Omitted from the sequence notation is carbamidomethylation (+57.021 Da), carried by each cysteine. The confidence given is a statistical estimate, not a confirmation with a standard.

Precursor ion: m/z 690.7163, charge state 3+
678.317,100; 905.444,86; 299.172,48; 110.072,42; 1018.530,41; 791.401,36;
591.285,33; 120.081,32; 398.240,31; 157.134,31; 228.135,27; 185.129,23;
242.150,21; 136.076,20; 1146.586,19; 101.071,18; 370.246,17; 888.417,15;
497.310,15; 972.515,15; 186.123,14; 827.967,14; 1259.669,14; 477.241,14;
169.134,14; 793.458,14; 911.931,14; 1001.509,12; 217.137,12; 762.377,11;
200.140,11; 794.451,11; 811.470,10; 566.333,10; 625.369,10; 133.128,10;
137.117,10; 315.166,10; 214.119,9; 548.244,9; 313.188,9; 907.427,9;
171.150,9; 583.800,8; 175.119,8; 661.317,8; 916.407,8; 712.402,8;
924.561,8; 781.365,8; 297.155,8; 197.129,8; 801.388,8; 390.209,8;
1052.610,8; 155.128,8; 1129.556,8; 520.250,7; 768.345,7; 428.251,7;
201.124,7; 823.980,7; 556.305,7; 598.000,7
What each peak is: 175.119 y1 +R, 390.209 y3 +TN, 477.241 y4 +S, 591.285 y5 +N, 678.317 y6 +S, 791.401 y7 +L, 905.444 y8 +N, 1018.530 y9 +I, 1146.586 y10 +Q, 1259.669 y11 +L, 185.129 b2 +AL, 299.172 b3 +N, 398.240 b4 +V, 497.310 b5 +V, 625.369 b6 +Q, 712.402 b7 +S, 811.470 b8 +V, 924.561 b9 +L, 1052.610 b10 +Q, 888.417 y8-NH3, 1001.509 y9-NH3, 1129.556 y10-NH3, 793.458 b8-H2O, 157.134 a2, 370.246 a4, 186.123 int NV-CO, 200.140 int LN-CO, 201.124 int LS, 214.119 int NV, 228.135 int LN, 242.150 int LQ, 297.155 int VQS-H2O, 313.188 int NVV, 315.166 int VQS, 428.251 int QSVL, 101.071 immonium Q
Best candidate: ALNVVQSVLQINLSNSTNR
Chance of being right: 0.99
Elemental formula: C87H152N28O30
Precursor mass error: +2.0 ppm
Matched intensity: 70%
Measured neutral mass: 2069.127 Da
Residues whose order the peaks leave open: A1-L2, T17-N18

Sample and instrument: organism=Homo sapiens. Sample details: extract: whole proteome; method: triplex SILAC (light/medium/heavy), basic reversed-phase fractionation, Q Exactive; silac mix: light DMSO, medium lenalidomide 1 uM, heavy lenalidomide 10 uM; fraction: 11. Proteins were cut into peptides with trypsin. These are HCD spectra.